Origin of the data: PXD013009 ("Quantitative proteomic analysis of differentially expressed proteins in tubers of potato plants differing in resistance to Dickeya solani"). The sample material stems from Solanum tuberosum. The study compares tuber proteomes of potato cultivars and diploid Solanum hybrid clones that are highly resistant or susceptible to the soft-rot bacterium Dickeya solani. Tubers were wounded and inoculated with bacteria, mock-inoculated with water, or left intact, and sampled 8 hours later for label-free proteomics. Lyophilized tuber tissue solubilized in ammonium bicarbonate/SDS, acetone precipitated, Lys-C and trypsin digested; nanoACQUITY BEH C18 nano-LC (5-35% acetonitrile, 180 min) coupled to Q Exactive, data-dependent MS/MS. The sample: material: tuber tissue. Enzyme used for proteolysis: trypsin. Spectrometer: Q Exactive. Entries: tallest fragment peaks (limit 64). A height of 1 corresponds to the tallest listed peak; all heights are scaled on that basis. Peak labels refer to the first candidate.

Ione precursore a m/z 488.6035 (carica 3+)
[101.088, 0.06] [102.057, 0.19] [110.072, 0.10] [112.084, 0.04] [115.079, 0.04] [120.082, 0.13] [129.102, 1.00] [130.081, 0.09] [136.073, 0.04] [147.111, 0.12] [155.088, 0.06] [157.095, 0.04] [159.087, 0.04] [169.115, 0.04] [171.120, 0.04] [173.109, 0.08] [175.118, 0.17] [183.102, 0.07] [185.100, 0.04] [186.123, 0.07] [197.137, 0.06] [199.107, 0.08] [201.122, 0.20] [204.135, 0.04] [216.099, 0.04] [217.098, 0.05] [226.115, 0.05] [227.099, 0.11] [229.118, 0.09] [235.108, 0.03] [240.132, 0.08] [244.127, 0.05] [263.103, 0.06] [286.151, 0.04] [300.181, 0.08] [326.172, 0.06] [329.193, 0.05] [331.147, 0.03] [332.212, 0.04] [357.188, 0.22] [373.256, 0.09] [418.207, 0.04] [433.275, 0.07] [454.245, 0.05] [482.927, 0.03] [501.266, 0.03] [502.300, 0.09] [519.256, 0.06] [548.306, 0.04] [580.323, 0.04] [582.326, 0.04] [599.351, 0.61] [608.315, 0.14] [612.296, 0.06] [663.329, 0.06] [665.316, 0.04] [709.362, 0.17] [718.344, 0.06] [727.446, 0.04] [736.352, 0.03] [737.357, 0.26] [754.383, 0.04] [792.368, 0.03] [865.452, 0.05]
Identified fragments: y1+ +R 175.118 | y3+ +VV 373.256 | y4+ +E 502.300 | y5+ +P 599.351 | y5++ 300.181 | y6+ +K 727.446 | b2+ +RE 286.151 | b3+ +A 357.188 | b4+ +P 454.245 | b6+ +PG 608.315 | b7+ +E 737.357 | b8+ +K 865.452 | y5-NH3+ 582.326 | a3+ 329.193 | a6+ 580.323 | a7+ 709.362 | p-NH3+++ 482.927 | int. PEV 326.172 | immonium E 102.057
Suggested sequence: REAPPGEKPEVVR (prob. 0.99)
Formula: C63H106N20O20
Calculated monoisotopic mass: 1462.7892 Da
Matched intensity: 40%
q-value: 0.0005
Order not fixed by the main ion series: R1-E2, P5-G6